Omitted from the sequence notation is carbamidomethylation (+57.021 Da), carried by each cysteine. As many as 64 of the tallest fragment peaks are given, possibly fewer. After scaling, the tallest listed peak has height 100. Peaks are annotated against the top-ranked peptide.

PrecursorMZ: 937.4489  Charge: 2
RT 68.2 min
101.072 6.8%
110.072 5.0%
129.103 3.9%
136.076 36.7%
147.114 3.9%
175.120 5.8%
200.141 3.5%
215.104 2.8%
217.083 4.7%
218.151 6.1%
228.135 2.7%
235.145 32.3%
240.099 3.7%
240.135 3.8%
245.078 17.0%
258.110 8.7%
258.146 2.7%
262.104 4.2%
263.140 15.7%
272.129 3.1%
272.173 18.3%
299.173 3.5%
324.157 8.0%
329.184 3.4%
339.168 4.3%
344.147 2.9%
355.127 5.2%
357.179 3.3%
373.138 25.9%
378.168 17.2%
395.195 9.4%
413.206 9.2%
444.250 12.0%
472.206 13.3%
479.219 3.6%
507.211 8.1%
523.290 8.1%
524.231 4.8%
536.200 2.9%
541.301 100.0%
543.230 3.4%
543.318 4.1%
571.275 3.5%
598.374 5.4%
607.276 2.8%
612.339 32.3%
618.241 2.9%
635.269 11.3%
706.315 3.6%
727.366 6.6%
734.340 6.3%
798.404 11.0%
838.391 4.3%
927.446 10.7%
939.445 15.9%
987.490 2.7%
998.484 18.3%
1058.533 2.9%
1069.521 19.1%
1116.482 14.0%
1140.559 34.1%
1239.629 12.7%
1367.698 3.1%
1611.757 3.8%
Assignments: {"imm(Q)": 101.07, "y1-H2O+": 129.10, "imm(Y)": 136.08, "y1+": 147.11, "y2-H2O+": 200.14, "internal VD": 215.10, "internal DE-CO": 217.08, "y2+": 218.15, "internal QV": 228.14, "a2+": 235.15, "internal EQ-H2O": 240.10, "internal DE": 245.08, "internal EQ": 258.11, "b2+": 263.14, "internal QVA": 299.17, "internal PPE": 324.16, "y3-H2O+": 329.18, "internal EQV-H2O": 339.17, "internal VDE": 344.15, "internal DEQ-H2O": 355.13, "internal EQV": 357.18, "internal DEQ": 373.14, "b3+": 378.17, "internal APPE": 395.20, "y4+": 444.25, "internal VDEQ": 472.21, "a4+": 479.22, "b4+": 507.21, "y5-H2O+": 523.29, "y5+": 541.30, "a5+": 607.28, "y6+": 612.34, "b5-NH3+": 618.24, "b5+": 635.27, "y7+": 727.37, "b6+": 734.34, "y8+": 798.40, "y9+": 927.45, "y10+": 998.48, "y11+": 1069.52, "y12+": 1140.56, "y13+": 1239.63, "y14+": 1367.70, "y16+": 1611.76}
What it could be:
#1 YVDEQVAAAEADAPPEAK (99%)
Mods: none
Monoisotopic mass: 1872.8741 Da
Precursor mass error: +4.9 ppm
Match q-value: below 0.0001
Taxon: Candida albicans
Order not shown by the fragments: Y1-V2, P15-E16

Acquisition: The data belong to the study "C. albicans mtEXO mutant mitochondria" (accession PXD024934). The sample was obtained from Candida albicans. Sample conditions: material: isolated mitochondria; extract: FASP trypsin digest. For digestion, trypsin was used. The fragmentation method was HCD, and the measurements were made on LTQ Orbitrap Elite.